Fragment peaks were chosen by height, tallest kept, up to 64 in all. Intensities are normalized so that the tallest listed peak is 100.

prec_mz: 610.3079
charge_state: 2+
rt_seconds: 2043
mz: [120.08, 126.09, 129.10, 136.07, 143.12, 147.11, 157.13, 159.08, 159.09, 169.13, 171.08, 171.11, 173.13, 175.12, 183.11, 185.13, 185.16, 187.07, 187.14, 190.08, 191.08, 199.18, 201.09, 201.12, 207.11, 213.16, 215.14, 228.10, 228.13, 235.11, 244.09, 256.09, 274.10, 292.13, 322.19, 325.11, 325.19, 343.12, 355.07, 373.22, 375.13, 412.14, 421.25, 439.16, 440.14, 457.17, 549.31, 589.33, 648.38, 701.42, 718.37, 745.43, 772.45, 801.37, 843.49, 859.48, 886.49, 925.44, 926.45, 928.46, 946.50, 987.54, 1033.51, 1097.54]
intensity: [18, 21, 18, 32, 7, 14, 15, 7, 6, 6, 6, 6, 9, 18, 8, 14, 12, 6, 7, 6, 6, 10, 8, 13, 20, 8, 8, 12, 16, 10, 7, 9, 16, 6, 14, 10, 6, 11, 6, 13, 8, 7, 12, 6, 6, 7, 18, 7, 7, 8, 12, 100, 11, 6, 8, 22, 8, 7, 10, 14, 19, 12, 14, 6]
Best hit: DGTSNPVQVFR (near certain, 99%)
PTMs: none; Formula: C52H82N16O18; Precursor error: +1.6 ppm; Intensity explained: 37%; Measured neutral mass: 1218.601 Da; Residues the ladder does not order: D1-T3
Peak labels:
120.08	immonium F
175.12	y1
256.09	b3-H2O
274.10	b3
322.19	y2
325.19	int PVQ
343.12	b4-H2O
373.22	y6++
421.25	y3
457.17	b5-H2O
549.31	y4
648.38	y5
745.43	y6
859.48	y7
946.50	y8

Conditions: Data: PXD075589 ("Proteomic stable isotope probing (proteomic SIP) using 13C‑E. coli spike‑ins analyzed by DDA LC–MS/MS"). Experimental condition: organism: mouse gut microbiome with Escherichia coli spike-in; material: feces peptides spiked with E. coli peptides; treatment: 13C-labeled E. coli peptide spike-in; dose: 50 atom% 13C. The proteins were cleaved with trypsin. Instrument: Orbitrap Fusion; fragmentation: HCD.